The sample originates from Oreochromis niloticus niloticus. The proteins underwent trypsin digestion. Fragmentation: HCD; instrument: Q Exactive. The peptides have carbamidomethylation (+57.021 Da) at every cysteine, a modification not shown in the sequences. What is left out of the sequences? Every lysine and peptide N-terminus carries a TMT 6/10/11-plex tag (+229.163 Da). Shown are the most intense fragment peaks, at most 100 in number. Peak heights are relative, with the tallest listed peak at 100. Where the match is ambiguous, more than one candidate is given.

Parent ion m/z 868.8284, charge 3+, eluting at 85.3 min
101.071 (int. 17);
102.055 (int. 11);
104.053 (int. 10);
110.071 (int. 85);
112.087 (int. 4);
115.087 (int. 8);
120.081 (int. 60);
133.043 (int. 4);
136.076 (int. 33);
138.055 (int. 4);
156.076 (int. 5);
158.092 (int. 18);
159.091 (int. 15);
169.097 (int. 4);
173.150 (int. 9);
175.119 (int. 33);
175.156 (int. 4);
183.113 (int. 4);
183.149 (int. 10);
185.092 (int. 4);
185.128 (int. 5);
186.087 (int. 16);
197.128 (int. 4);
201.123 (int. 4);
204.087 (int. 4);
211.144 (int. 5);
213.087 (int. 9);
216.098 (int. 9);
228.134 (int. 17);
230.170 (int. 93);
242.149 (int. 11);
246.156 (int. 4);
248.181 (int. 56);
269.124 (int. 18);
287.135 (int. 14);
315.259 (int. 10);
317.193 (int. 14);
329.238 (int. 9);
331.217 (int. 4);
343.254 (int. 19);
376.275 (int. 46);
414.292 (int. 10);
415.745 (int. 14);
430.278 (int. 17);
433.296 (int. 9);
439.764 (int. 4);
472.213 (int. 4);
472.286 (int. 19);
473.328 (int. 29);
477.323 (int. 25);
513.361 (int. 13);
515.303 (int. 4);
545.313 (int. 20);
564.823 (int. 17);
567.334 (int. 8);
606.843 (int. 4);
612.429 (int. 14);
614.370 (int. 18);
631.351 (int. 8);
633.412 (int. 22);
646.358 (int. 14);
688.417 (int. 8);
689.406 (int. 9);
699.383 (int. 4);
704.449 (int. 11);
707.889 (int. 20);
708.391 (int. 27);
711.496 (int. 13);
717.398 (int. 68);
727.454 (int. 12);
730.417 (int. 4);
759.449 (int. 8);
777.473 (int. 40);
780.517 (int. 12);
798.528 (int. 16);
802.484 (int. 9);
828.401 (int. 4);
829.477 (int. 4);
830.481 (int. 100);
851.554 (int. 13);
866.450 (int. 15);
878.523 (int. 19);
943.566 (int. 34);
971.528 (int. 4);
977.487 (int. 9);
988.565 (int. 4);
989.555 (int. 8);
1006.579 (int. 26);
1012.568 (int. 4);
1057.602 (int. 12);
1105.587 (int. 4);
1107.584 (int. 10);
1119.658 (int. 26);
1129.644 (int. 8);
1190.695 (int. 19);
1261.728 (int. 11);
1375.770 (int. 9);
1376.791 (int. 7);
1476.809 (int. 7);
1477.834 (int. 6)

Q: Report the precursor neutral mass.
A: Computed: 2603.463 Da. Method: (m/z − 1.00728) × 3.

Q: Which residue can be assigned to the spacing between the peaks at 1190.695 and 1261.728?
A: With a residue mass of 71.037, alanine (A) matches the gap of 71.033.

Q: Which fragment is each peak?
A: y1 at 175.12, y2 at 246.16, y3 at 317.19, y4 at 430.28, y5 at 567.33, y7 at 777.47, y8 at 878.52, y8^2+ at 439.76, y9 at 1006.58, y10 at 1119.66, y11 at 1190.70, y12 at 1261.73, y13 at 1375.77, b1 at 343.25, b3 at 545.31, b4 at 646.36, b5 at 717.40, b6 at 830.48, b7 at 943.57, b8 at 1057.60, y1-NH3 at 158.09, y9-H2O at 988.57, y9-NH3 at 989.56, b5-H2O at 699.38, a1 at 315.26, a5 at 689.41, a6 at 802.48, internal-NAT-H2O at 269.12, internal-NAT at 287.14, imm(Q) at 101.07, imm(H) at 110.07, imm(R-NH3) at 112.09, cleaved tag at 230.17

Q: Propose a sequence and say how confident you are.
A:
#1 LSDTALINATNAALQTPLHLAAR (0.99)

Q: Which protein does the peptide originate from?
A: Ankyrin repeat domain 44 (ANKRD44, A0A669C9J6), residues 938 to 960.

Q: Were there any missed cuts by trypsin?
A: Missed sites: 0.